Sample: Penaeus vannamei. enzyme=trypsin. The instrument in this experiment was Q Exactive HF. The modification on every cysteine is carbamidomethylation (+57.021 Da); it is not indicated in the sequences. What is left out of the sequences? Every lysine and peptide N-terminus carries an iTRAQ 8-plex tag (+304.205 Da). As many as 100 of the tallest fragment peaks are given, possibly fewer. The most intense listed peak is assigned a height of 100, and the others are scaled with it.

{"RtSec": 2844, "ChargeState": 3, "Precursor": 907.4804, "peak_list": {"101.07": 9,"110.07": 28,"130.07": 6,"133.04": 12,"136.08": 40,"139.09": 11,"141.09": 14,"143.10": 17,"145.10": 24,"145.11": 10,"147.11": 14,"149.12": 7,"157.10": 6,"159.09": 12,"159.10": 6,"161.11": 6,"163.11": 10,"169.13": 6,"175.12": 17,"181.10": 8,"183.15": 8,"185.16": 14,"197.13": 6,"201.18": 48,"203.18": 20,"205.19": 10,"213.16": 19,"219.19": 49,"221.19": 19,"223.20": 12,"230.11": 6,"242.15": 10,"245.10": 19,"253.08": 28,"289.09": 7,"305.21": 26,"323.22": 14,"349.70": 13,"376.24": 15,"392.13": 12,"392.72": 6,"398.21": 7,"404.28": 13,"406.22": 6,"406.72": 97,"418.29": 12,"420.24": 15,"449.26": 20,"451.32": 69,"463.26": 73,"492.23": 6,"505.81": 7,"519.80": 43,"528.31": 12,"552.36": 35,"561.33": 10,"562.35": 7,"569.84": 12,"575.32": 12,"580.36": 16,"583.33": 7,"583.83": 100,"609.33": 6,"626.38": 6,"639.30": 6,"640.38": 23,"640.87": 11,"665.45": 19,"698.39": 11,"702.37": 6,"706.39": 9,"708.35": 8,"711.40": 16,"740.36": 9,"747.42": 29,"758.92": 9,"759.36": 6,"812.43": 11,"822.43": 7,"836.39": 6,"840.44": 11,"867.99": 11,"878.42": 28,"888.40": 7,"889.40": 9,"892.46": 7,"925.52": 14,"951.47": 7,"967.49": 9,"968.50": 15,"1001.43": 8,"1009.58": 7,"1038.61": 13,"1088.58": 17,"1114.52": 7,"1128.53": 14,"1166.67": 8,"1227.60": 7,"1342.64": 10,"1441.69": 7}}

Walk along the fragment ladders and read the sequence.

A precursor at m/z 907.4804 with charge 3+ means a neutral mass of 2719.419 Da.

y ladder (C-terminus first), start = water + proton (19.018):
y1 451.32: +432.30 = K(+304.21)
y2 580.36: +129.04 = E
y3 711.40: +131.04 = M
y4 840.44: +129.04 = E
y5 968.50: +128.06 = Q
y6 1128.53: +160.03 = C(+57.02)
y7 1227.60: +99.07 = V
y8 1342.64: +115.04 = D
y9 1441.69: +99.05 = V
From the final y ion to the whole peptide (MH+): 1278.74 = a gap that this step does not resolve

Take a proton (1.007) as the start and read the b series from the N-terminus:
b1 376.24: +375.23 = A with the terminal +304.21
b3 561.33: +185.09 = maybe A + N, or G + Q; order not shown
b4 698.39: +137.06 = H
b5 812.43: +114.04 = N
b6 925.52: +113.09 = L/I
b7 1038.61: +113.09 = L/I
b8 1166.67: +128.06 = Q

Given the precursor mass, the b ion at 1166.67 and the y ion at 1441.69 break bonds that are 113.07 apart: L/I

The steps fix A(185.09 Da)HNLLQLVDVCQEMEK, where a mass stands for residues that they leave open. L stands for leucine or isoleucine, which have the same mass.

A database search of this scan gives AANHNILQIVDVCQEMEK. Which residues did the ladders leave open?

AN accounts for the 185.09 gap (calc. 185.080).
Calculated mass 2719.425 Da; observed 2719.419 Da.

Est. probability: 0.99
Interpreted peaks:
m/z 101.07: imm. Q
m/z 110.07: imm. H
m/z 133.04: imm. C(cam)
m/z 185.16: internal IV-CO
m/z 213.16: internal IV
m/z 242.15: internal LQ
m/z 289.09: internal CQ
m/z 349.70: b4²⁺
m/z 376.24: b1
m/z 398.21: b5-NH3²⁺
m/z 406.72: b5²⁺
m/z 451.32: y1
m/z 463.26: b6²⁺
m/z 519.80: b7²⁺
m/z 561.33: b3
m/z 562.35: y2-H2O
m/z 575.32: b8-NH3²⁺
m/z 580.36: y2
m/z 583.83: b8²⁺
m/z 640.38: b9²⁺
m/z 698.39: b4
m/z 711.40: y3
m/z 747.42: b11²⁺
m/z 812.43: b5
m/z 822.43: y4-H2O
m/z 840.44: y4
m/z 925.52: b6
m/z 951.47: y5-NH3
m/z 968.50: y5
m/z 1038.61: b7
m/z 1128.53: y6
m/z 1166.67: b8
m/z 1227.60: y7
m/z 1342.64: y8
m/z 1441.69: y9